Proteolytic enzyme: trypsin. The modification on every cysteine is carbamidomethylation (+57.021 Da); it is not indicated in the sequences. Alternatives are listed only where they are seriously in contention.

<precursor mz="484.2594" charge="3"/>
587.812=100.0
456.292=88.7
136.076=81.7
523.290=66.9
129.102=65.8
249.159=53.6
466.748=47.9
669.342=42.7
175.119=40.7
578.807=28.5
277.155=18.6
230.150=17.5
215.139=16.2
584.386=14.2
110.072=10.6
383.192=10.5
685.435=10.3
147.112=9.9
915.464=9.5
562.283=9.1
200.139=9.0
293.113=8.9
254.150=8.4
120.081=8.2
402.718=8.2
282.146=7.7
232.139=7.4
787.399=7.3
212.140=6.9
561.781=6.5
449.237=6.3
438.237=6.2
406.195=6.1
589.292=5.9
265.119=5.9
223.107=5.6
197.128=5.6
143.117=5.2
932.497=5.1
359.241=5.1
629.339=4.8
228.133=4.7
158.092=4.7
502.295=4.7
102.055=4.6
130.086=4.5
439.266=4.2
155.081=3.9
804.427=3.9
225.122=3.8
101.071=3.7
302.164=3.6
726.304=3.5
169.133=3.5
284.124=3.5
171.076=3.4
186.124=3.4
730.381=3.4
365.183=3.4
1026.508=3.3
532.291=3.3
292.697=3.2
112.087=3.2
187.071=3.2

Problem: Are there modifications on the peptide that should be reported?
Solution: No, there is none to report.

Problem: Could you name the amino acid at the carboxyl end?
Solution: R, arginine.

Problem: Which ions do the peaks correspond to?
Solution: y1 (175.119); y7 (804.427); y7++ (402.718); y8++ (438.237); y9 (932.497); y9++ (466.748); y10++ (523.290); y11++ (587.812); y12++ (669.342); b2 (277.155); b3 (406.195); y1-NH3 (158.092); y6-NH3 (730.381); y9-NH3 (915.464); y11-H2O++ (578.807); b8-H2O (787.399); a2 (249.159); internal-YE-CO (265.119); internal-YE (293.113); immonium E (102.055); immonium R-NH3 (112.087); immonium Y (136.076)

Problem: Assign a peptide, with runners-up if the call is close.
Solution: LYEIGAGTSEVRR [99%]

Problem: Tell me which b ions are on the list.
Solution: b2 and b3.